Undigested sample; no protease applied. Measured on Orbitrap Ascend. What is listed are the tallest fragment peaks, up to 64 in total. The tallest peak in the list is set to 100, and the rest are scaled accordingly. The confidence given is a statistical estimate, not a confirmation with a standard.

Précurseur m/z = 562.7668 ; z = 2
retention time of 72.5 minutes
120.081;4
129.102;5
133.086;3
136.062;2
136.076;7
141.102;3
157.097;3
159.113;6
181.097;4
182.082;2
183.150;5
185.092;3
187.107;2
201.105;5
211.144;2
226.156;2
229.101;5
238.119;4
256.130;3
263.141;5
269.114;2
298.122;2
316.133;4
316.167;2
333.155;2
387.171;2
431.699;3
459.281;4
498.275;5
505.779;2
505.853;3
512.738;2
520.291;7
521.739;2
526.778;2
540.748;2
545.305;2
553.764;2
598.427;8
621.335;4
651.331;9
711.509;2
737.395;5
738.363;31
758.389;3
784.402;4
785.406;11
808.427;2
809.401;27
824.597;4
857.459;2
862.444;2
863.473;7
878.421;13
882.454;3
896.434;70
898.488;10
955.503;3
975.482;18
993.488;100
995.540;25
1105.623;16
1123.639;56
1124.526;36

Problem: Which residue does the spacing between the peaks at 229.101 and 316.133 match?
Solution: Gap: 87.032 | Match: serine (S) | Residue mass: 87.032

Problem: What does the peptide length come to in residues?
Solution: It contains 10 residues.

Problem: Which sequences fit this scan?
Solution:
1. MPSASMTRLM: near certain, 99%

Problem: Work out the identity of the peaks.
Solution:
157.10  internal PS-CO
185.09  internal PS
201.11  a_2
229.10  b_2
238.12  internal PSA-H2O
256.13  internal PSA
263.14  y_2
298.12  b_3-H2O
316.13  b_3
387.17  b_4
431.70  b_8++
520.29  y_4
553.76  precursor-H2O++
651.33  y_5
738.36  y_6
809.40  y_7
878.42  y_8-H2O
896.43  y_8
975.48  b_9
993.49  y_9
1124.53  precursor

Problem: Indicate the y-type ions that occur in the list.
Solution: y2, y4, y5, y6, y7, y8 and y9.

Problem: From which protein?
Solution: Protein NDRG1 (NDRG1, Q92597), residues 315 to 324.

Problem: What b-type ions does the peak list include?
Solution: b2, b3, b4, b8 and b9.

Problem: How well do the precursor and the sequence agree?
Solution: A theoretical m/z of 562.7667 puts the error at +0.2 ppm.